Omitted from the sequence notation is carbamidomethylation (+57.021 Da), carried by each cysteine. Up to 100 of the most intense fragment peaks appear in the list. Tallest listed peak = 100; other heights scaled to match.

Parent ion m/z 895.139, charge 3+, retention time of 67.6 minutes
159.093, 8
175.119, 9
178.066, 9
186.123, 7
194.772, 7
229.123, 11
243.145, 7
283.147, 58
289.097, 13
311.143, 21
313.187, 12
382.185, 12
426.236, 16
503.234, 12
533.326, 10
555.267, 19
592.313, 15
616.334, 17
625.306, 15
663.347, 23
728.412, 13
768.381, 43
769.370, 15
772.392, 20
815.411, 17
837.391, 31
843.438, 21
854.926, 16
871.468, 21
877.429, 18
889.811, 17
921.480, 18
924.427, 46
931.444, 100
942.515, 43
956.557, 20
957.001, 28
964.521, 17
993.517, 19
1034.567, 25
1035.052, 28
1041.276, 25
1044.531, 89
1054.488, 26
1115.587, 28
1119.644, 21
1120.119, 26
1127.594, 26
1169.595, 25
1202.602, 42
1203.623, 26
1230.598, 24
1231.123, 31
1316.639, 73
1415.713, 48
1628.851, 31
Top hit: IGQM(ox)GLGVAVLGGVVNSALYNVEGGHR
Probability: 99%
Modified residues: oxidation on M4
Formula: C116H191N35O36S
Explained intensity: 44%
Cleavages seen: 14 of 26
Taxon: Drosophila melanogaster
Precursor neutral mass: 2682.395 Da
Fragment matches: 175.12 (y1), 313.19 (internal-VVN), 503.23 (b5), 555.27 (y5), 768.38 (y7), 843.44 (b9), 871.47 (y17^2), 931.44 (y8), 942.52 (b10), 1034.57 (y21^2), 1044.53 (y9), 1115.59 (y10), 1202.60 (y11), 1316.64 (y12), 1415.71 (y13), 1628.85 (y16)

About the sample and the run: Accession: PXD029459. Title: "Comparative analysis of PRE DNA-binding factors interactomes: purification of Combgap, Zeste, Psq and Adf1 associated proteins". Sample organism: Drosophila melanogaster. Sample conditions: strain: S2 cells; material: nuclear extract; extract: immunoprecipitation eluate. Proteolytic enzyme: trypsin. Acquisition instrument: Orbitrap Fusion Lumos.